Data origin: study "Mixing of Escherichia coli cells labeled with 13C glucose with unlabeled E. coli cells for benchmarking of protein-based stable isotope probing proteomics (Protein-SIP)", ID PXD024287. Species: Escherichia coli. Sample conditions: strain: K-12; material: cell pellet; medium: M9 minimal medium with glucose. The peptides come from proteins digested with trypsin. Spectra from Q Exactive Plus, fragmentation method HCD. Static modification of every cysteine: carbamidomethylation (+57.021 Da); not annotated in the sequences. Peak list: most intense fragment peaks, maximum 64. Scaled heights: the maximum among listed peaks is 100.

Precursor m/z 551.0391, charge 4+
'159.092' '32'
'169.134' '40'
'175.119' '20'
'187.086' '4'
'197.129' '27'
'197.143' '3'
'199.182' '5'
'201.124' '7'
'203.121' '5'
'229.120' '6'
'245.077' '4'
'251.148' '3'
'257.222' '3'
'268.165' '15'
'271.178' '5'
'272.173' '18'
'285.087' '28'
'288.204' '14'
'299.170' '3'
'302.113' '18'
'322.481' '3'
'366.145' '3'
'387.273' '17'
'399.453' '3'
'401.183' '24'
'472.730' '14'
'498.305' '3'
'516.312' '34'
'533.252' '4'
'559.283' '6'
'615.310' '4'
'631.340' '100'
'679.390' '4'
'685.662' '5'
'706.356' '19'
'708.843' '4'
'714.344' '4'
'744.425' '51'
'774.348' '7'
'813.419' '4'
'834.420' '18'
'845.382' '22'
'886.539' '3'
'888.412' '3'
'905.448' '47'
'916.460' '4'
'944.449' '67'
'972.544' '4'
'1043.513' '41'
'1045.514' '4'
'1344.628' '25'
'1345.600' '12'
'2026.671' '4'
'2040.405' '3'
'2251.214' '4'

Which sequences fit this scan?
MVEREEAVVWDILDEVIR
P(correct): 0.99

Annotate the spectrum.
y1 (175.119), y2 (288.204), y3 (387.273), y4 (516.312), y5 (631.340), y6 (744.425), y8 (972.544), b6 (774.348), b7 (845.382), b8 (944.449), b8 2+ (472.730), b9 (1043.513), b10 2+ (615.310), b11 (1344.628), y2-NH3 (271.178), y4-H2O (498.305), b14-H2O 2+ (834.420), a2 (203.121), a8 (916.460), int VE-CO (201.124), int VE (229.120), int DE (245.077), int WD (302.113), int VWD (401.183), imm(W) (159.092)